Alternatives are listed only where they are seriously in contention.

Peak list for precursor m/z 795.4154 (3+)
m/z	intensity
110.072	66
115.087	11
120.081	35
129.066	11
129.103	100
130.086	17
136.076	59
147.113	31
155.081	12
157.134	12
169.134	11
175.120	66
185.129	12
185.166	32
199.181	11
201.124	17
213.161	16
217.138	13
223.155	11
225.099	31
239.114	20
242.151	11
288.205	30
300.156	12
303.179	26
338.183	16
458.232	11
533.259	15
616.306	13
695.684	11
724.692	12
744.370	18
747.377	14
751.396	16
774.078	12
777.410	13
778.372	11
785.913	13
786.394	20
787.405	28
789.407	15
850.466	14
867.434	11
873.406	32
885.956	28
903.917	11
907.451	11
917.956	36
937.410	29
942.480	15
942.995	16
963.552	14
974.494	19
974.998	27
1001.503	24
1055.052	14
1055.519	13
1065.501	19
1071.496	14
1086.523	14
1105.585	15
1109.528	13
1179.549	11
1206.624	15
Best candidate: LVSHLTAQLNELKEQM(ox)TEQR
Conf.: 0.99
Calculated monoisotopic mass: 2383.2166 Da
Precursor mass error: +3.3 ppm
Matched intensity: 45%
Cleavages seen: 13 of 19
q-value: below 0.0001
Protein: Inositol 1,4,5-trisphosphate-gated calcium channel ITPR3 (ITPR3, Q14573)
Location: 2635-2654
Measured neutral mass: 2383.224 Da
Peak identities: 175.120 y1; 110.072 H immonium; 917.956 y15++; 873.406 y7-CH4SO; 185.166 a2; 937.410 y7; 885.956 y15-CH4SO++; 974.998 y16++ iso1; 303.179 y2; 1001.503 y8-CH4SO; 1065.501 y8; 974.494 y16++; 744.370 y6-CH4SO; 213.161 b2; 338.183 SHL internal; 789.407 precursor-H2O+++; 533.259 y4; 1206.624 b11; 850.466 b8; 963.552 b9; 1086.523 y18++; 616.306 y5-CH4SO; 774.078 precursor-CH4SO+++; 724.692 y18+++; 695.684 y17+++; 867.434 y14++

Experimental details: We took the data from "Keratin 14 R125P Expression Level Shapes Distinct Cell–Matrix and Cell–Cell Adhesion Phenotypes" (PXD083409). Source species: Homo sapiens. Conditions of this sample: material: integrin adhesion complexes from keratinocytes; time: 72 h culture; extract: DTBP-crosslinked integrin adhesion complex isolation, in-gel trypsin digestion. Digestion of the proteins employed trypsin. The peptides were measured on Q Exactive HF.